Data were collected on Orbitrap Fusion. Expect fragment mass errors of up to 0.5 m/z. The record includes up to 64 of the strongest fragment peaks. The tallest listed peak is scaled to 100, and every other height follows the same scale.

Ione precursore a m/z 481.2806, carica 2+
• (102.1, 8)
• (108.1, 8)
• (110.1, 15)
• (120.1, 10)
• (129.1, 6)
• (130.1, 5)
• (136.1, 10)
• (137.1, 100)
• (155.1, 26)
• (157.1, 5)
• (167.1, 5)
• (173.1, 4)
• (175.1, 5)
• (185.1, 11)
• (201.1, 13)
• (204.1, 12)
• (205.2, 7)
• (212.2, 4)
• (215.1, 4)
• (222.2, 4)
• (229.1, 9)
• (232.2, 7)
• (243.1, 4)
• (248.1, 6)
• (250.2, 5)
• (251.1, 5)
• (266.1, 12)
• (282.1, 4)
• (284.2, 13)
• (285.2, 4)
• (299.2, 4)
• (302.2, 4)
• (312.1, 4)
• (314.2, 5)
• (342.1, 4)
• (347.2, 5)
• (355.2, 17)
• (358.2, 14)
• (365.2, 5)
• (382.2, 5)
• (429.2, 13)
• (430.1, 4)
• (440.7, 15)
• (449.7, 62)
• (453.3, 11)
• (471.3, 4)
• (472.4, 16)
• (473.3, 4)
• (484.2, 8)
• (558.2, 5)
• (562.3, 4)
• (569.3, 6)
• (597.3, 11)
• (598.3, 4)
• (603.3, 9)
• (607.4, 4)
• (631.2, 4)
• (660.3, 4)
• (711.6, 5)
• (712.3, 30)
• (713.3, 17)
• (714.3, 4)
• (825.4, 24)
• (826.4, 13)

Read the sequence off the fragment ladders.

Since the precursor at m/z 481.2806 has charge 2+, its neutral mass is 960.547 Da.

From a start of water plus a proton (19.018), the y ions read from the C-terminal end:
y(n) 155.1: +136.1 = a stretch that the mass alone does not identify
y(n) 284.2: +129.1 = E
y(n) 355.2: +71.0 = A
y(n) 484.2: +129.0 = E
y(n) 597.3: +113.1 = L/I
y(n) 712.3: +115.0 = D
y(n) 825.4: +113.1 = L/I
How far from the last y ion to MH+? 136.2 = a stretch that the mass alone does not identify

The b ions, taken from the N-terminus, build up from a proton (1.007):
b(n) 250.2: +249.2 = a stretch that the mass alone does not identify
b(n) 365.2: +115.0 = D
b(n) 607.4: +242.2 = perhaps E + L/I, or K/Q + N (order unknown)
MH+ less water exceeds the last b ion by 336.1, corresponding to a stretch that the mass alone does not identify

Putting the steps together: <gap 136.2>LDLEAE<gap 136.1>. This is not a full sequence. Each L may be isoleucine.

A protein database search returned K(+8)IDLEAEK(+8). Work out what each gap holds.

K(+8) weighs 136.109, for the gap of 136.2.
K(+8) weighs 136.109, for the gap of 136.1.
Total: 960.546 Da calculated, 960.547 Da from the precursor.

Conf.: 0.99
Fragment assignments: 137.1: y1-H2O, 155.1: y1, 222.2: a2, 232.2: b2-H2O, 250.2: b2, 266.1: y2-H2O, 284.2: y2, 299.2: y5^2+, 347.2: b3-H2O, 355.2: y3, 365.2: b3, 472.4: p-H2O^2+, 484.2: y4, 597.3: y5, 598.3: y5 13C, 607.4: b5, 660.3: b6-H2O, 712.3: y6, 713.3: y6 13C, 825.4: y7, 826.4: y7 13C